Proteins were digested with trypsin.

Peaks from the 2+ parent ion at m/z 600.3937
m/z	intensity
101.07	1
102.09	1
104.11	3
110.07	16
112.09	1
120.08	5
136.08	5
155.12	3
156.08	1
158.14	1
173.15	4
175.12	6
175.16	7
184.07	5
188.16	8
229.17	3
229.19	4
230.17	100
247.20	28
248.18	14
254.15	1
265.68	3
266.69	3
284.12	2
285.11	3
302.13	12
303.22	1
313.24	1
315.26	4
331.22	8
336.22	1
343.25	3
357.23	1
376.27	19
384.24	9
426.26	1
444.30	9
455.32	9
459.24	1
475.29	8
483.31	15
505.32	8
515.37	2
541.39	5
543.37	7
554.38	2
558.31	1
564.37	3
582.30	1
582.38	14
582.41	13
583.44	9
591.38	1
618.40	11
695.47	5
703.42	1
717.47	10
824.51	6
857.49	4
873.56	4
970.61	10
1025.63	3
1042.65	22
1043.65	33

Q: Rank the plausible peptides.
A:
1. [+229.1629]-PGVVIEK[+229.1629], 0.99

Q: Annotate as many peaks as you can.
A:
* 230.17 = intact tag
* 376.27 = y(1)
* 384.24 = b(2)
* 455.32 = a(3)
* 483.31 = b(3)
* 505.32 = y(2)
* 554.38 = a(4)
* 564.37 = b(4)-H2O
* 582.38 = b(4)
* 591.38 = precursor-H2O++
* 618.40 = y(3)
* 695.47 = b(5)
* 717.47 = y(4)
* 824.51 = b(6)
* 873.56 = y(6)

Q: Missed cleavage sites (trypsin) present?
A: No site was missed.

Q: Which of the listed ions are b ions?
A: b2, b3, b4, b5 and b6.

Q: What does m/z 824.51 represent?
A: At m/z 824.51: b(6), corresponding to the first 6 residues (PGVVIE), charge 1+.